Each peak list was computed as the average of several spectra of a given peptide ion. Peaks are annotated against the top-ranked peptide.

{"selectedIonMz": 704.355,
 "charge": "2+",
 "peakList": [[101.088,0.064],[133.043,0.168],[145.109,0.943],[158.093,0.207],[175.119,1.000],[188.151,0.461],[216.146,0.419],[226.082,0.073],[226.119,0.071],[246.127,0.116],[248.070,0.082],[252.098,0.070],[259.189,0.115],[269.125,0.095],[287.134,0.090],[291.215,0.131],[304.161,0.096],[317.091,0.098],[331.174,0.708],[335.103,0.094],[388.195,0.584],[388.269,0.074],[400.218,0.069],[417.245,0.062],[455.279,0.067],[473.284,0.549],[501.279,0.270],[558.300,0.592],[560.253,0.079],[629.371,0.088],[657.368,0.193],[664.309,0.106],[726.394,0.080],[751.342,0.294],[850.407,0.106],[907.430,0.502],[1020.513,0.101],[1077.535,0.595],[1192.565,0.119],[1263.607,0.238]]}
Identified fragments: y1 = 175.119; y2 = 304.161; y3 = 417.245; y5 = 664.309; y6 = 751.342; y7 = 850.407; y8 = 907.430; y9 = 1020.513; y10 = 1077.535; y11 = 1192.565; b1 = 216.146; b2 = 331.174; b3 = 388.195; b4 = 501.279; b5 = 558.300; b6 = 657.368; y1-NH3 = 158.093; y2-NH3 = 287.134; y3-NH3 = 400.218; y4-NH3 = 560.253; b7-H2O = 726.394; a1 = 188.151; a4 = 473.284; a6 = 629.371; internal SC(cam) = 248.070; internal SSC(cam)-H2O = 317.091; internal SSC(cam) = 335.103; C(cam) immonium = 133.043; whole tag = 145.109
Interpretation: (itraq4)-ADGLGVSSC(cam)IER (high)
Modified residues: an iTRAQ 4-plex tag on the N-terminus and carbamidomethylation on C9
Theoretical neutral mass: 1406.6946 Da
Backbone bonds with an ion: 10 of 11
Protein match: 3-oxoacyl-[acyl-carrier-protein] synthase I, chloroplastic (KAS1, P52410)
Location: 335-346

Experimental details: Sample organism: Arabidopsis thaliana. Tandem mass spectra were obtained by HCD.